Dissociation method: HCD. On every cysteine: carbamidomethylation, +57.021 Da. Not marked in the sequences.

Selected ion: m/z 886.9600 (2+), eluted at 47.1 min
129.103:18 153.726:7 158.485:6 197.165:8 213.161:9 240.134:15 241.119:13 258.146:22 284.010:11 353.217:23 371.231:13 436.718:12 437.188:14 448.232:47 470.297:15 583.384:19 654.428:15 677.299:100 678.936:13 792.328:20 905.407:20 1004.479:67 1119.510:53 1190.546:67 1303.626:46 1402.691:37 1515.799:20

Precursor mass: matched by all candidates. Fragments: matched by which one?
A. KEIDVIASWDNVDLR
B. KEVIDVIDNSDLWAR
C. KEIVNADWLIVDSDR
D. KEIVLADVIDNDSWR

It is D, KEIVLADVIDNDSWR.

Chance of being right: 99%
Identified fragments:
m/z 213.161: int(IV)
m/z 240.134: b2-H2O
m/z 241.119: b2-NH3
m/z 258.146: b2
m/z 353.217: b3-H2O
m/z 371.231: b3
m/z 448.232: y3
m/z 470.297: b4
m/z 583.384: b5
m/z 654.428: b6
m/z 677.299: y5
m/z 792.328: y6
m/z 905.407: y7
m/z 1004.479: y8
m/z 1119.510: y9
m/z 1190.546: y10
m/z 1303.626: y11
m/z 1402.691: y12
m/z 1515.799: y13